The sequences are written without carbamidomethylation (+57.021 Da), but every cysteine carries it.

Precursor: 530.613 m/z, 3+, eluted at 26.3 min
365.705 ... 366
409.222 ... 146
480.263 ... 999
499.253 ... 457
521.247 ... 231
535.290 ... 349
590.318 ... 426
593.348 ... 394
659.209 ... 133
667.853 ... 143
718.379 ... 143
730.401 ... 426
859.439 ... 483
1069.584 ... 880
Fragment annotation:
  409.22 y3
  480.26 y4
  593.35 y5
  730.40 y6
  365.71 y6 2+
  859.44 y7
  1069.58 y9
  535.29 y9 2+
  667.85 y11 2+
  718.38 y12 2+
  521.25 b5
  499.25 b9 2+
  590.32 y10-H2O 2+
Rank 1: GPTHQPIEHIASFR
Confidence: almost certain
Mods: none; Formula: C71H108N22O20; Calculated mass: 1588.8110 Da; Observed mass: 1588.817 Da; Cleavage: one end was not made by the enzyme

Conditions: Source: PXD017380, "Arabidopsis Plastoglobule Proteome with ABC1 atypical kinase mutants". Sample origin: Arabidopsis thaliana. The sample: strain: Col-0; time: 2.5 weeks growth; medium: soil, 16 hour photoperiod. Digestion was done with trypsin. The spectra were recorded on Q Exactive.